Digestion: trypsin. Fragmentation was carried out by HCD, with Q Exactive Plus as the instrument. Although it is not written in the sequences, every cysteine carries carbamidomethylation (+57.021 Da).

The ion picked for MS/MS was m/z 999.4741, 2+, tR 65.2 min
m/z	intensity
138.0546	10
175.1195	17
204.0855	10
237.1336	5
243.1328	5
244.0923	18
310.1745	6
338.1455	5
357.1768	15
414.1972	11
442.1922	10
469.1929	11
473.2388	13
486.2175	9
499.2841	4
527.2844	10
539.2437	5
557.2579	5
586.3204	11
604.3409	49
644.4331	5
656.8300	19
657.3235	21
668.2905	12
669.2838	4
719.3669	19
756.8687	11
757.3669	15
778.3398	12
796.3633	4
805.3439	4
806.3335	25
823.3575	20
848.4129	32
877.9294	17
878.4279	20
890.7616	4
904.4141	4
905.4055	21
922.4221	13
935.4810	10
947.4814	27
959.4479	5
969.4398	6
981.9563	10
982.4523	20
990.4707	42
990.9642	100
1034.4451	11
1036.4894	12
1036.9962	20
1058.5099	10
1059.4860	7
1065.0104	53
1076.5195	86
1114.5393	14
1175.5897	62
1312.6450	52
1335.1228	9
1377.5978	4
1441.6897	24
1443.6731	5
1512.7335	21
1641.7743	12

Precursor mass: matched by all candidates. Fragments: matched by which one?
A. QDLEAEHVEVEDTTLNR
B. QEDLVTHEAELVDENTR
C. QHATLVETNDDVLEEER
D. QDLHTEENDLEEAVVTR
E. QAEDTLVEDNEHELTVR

A (QDLEAEHVEVEDTTLNR). Matched b and y ion counts: 20 for A, 4 for B, 1 for C, 5 for D and 2 for E.

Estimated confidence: near certain, 99%
Annotation: 175.1195 is y1; 237.1336 is internal HV; 243.1328 is internal LE; 244.0923 is b2; 338.1455 is internal AEH; 357.1768 is b3; 469.1929 is b4-NH3; 486.2175 is b4; 539.2437 is b5-H2O; 557.2579 is b5; 604.3409 is y5; 656.8300 is y11^2+; 668.2905 is b6-H2O; 719.3669 is y6; 756.8687 is y13^2+; 757.3669 is y13^2+ iso1; 805.3439 is b7-H2O; 806.3335 is b7-NH3; 823.3575 is b7; 848.4129 is y7; 877.9294 is y15^2+; 878.4279 is y15^2+ iso1; 904.4141 is b8-H2O; 905.4055 is b8-NH3; 922.4221 is b8; 947.4814 is y8; 990.4707 is p-H2O^2+; 990.9642 is p-NH3^2+; 1034.4451 is b9-NH3; 1058.5099 is y9-H2O; 1059.4860 is y9-NH3; 1076.5195 is y9; 1175.5897 is y10; 1312.6450 is y11; 1441.6897 is y12; 1512.7335 is y13; 1641.7743 is y14